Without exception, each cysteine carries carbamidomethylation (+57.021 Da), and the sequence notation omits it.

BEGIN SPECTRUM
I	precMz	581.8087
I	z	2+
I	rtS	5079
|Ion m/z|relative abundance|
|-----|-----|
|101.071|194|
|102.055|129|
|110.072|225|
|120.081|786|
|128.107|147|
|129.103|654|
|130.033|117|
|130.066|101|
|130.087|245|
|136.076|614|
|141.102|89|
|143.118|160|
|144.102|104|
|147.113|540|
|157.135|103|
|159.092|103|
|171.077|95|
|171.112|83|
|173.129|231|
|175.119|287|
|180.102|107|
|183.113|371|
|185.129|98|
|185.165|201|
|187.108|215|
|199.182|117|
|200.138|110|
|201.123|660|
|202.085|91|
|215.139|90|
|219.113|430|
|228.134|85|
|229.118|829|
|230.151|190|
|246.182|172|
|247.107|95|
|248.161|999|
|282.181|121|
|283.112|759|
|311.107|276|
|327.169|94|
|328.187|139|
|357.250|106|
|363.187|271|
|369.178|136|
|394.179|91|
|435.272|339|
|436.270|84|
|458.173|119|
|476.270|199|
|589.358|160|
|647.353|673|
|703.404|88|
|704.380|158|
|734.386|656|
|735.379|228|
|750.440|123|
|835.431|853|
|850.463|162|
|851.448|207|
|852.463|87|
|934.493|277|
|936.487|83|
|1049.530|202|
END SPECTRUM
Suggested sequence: LN[+0.9840]VTSPDLFR
How sure: very strong, 99%
Mods: deamidation on N2
Formula: C52H83N13O17
Monoisotopic mass: 1161.6030 Da
Precursor mass error: -0.1 ppm
Source protein: Laminin subunit alpha-5 (Lama5, Q61001)
Location: 925-934
Stretches of unproven order: P6-D7, L8-F9
Peaks accounted for:
120.08,imm. F
175.12,y1
201.12,a2
229.12,b2
328.19,b3
435.27,y3
647.35,y5
734.39,y6
835.43,y7
934.49,y8
1049.53,y9

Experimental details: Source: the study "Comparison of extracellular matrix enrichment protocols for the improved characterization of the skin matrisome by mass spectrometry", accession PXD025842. The sample was taken from Mus musculus. Experimental condition: material: back skin; extract: enzymatic decellularization (phospholipase A2). Digestion of the proteins employed trypsin. Instrument for these spectra: Q Exactive HF.